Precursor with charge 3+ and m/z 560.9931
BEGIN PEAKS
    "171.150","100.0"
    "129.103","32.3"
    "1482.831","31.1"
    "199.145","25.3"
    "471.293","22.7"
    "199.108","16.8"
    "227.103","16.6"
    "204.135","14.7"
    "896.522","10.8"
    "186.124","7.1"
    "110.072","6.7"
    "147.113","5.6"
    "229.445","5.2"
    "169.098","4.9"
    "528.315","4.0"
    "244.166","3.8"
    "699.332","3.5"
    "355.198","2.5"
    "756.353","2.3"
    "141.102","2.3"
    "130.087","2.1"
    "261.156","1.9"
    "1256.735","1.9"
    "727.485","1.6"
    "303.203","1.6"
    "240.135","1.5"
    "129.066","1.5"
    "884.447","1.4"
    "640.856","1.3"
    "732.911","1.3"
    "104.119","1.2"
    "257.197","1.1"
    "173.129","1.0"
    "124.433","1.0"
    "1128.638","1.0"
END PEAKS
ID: VVPEKGTAD[Carbamidomethyl]KKPAVGK (prob. 55%); or other (prob. 45%)
Precursor neutral mass: 1679.957 Da
Matched peaks:
mz,ion
147.113,y1+
204.135,y2+
303.203,y3+
471.293,y5+
727.485,y7+
1128.638,y11+
1256.735,y12+
1482.831,y14+
199.145,b2+
129.103,y1-H2O+
130.087,y1-NH3+
186.124,y2-H2O+
732.911,y14-H2O++
171.150,a2+
141.102,internal PA-CO
169.098,internal PA
199.108,internal PE-CO
227.103,internal PE
257.197,internal KK
355.198,internal PEK

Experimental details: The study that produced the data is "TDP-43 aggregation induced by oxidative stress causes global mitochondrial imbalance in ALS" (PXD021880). The analysed material came from Mus musculus. The protease used was trypsin. Source instrument: Q Exactive HF. Note that fragments of known charge are reported as if singly charged.